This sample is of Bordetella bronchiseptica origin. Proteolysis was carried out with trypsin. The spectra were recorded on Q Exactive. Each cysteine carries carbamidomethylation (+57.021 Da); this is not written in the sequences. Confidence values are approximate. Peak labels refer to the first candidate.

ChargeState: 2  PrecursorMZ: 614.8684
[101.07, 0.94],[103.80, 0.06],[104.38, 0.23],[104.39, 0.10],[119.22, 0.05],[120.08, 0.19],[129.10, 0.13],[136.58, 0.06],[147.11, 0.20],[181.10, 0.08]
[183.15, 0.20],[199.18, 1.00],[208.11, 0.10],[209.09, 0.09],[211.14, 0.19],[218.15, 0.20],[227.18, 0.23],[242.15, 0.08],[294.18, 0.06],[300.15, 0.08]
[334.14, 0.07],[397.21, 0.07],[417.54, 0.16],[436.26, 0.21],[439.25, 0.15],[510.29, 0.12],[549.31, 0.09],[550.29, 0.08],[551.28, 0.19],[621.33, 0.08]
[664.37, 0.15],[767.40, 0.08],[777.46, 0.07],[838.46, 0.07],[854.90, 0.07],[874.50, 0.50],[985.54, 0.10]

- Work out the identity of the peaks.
  199.18 [a2]; 101.07 [imm(Q)]; 874.50 [y8]; 227.18 [b2]; 436.26 [y4]; 218.15 [y2]; 147.11 [y1]; 183.15 [internal PL-CO]; 120.08 [imm(F)]; 211.14 [internal PL]; 551.28 [y5]; 664.37 [y6]; 439.25 [internal PLLD]; 129.10 [y1-H2O]; 510.29 [internal PLLDA]; 985.54 [y9-NH3]; 242.15 [internal IQ]; 334.14 [internal DAF]; 777.46 [y7]

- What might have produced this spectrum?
  LIQPLLDAFAK
Certainty: secure, 99%

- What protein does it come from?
  ABC transporter, solute-binding protein (L490_2762, A0ABR4RJH4), residues 44 to 54.

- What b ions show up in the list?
  b2.

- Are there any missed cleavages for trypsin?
  Missed cleavages: none.